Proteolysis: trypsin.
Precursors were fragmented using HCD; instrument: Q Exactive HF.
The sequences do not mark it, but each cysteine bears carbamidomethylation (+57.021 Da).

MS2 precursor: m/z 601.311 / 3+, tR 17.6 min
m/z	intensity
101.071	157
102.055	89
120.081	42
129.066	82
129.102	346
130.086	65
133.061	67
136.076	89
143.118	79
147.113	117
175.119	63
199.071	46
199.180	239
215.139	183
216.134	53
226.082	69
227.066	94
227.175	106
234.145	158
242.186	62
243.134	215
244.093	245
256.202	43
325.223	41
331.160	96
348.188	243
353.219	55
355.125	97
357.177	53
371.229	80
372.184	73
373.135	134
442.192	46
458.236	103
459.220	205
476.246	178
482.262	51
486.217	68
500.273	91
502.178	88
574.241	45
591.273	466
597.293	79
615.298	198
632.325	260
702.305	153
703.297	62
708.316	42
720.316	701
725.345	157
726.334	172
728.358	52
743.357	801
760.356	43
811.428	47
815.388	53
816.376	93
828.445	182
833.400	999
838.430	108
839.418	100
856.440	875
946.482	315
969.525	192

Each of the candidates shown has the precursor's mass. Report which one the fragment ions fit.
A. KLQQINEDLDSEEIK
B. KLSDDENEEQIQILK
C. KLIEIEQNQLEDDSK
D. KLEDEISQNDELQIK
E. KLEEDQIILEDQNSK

E.

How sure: secure
Fragment ions: Q immonium = 101.071, E immonium = 102.055, y1-H2O+ = 129.102, y1-NH3+ = 130.086, y1+ = 147.113, int(II-CO) = 199.180, int(LE-CO) = 215.139, y2-H2O+ = 216.134, int(II) = 227.175, y2+ = 234.145, b2+ = 242.186, int(LE) = 243.134, int(DQ) = 244.093, y3-NH3+ = 331.160, y3+ = 348.188, b3-H2O+ = 353.219, int(EDQ-H2O) = 355.125, int(DQI) = 357.177, b3+ = 371.229, b6++ = 372.184, int(EDQ) = 373.135, y4-H2O+ = 458.236, y4-NH3+ = 459.220, y4+ = 476.246, b4-H2O+ = 482.262, int(EDQI) = 486.217, b4+ = 500.273, int(EEDQ) = 502.178, y5-NH3+ = 574.241, y5+ = 591.273, b5-H2O+ = 597.293, b5+ = 615.298, y6-H2O+ = 702.305, y6+ = 720.316, b6-H2O+ = 725.345, b6-NH3+ = 726.334, b6+ = 743.357, y7-H2O+ = 815.388, y7-NH3+ = 816.376, a7+ = 828.445, y7+ = 833.400, b7-H2O+ = 838.430, b7-NH3+ = 839.418, b7+ = 856.440, y8+ = 946.482, b8+ = 969.525